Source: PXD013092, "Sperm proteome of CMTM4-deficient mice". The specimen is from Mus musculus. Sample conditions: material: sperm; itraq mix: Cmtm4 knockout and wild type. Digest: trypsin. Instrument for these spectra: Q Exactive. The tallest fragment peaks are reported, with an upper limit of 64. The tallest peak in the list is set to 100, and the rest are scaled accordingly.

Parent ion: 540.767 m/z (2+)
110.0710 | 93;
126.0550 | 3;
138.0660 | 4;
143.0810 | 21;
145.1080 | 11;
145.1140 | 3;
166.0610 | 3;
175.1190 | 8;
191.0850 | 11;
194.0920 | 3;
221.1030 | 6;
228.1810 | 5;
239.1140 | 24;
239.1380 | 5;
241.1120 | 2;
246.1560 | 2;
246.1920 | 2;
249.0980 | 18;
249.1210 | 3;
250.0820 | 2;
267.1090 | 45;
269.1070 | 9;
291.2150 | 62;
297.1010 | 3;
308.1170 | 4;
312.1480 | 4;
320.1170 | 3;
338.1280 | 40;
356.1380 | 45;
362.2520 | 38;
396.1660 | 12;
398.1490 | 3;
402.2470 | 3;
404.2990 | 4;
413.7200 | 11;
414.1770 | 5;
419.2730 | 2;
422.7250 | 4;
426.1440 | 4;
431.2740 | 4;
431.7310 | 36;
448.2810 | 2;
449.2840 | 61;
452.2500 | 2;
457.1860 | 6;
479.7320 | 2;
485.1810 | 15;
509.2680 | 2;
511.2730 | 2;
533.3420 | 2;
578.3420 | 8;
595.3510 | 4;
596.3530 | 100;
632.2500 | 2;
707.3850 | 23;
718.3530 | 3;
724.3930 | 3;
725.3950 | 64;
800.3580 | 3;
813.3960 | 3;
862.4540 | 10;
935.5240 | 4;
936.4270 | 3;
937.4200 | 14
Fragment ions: y1 +K[iTRAQ4plex] at 291.2150, y2 +A at 362.2520, y3 +S at 449.2840, y4 +F at 596.3530, y5 +E at 725.3950, y6 +H at 862.4540, y6^2+ at 431.7310, b3 +SMH at 356.1380, b4 +E at 485.1810, b5 +F at 632.2500, y3-18 at 431.2740, y4-18 at 578.3420, y5-18 at 707.3850, y6-18^2+ at 422.7250, b3-18 at 338.1280, a2 at 191.0850, a4 at 457.1860, int(HE-28) at 239.1140, int(MH-28) at 241.1120, int(HE-18) at 249.0980, int(HE) at 267.1090, int(MH) at 269.1070, int(HEF-18) at 396.1660, int(MHE) at 398.1490, int(HEF) at 414.1770, imm H at 110.0710, intact tag at 145.1080
Possible sequences:
#1 SMHEFSAK[iTRAQ4plex] 99%
Mods: an iTRAQ 4-plex tag on K8
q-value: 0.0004
Measured neutral mass: 1079.519 Da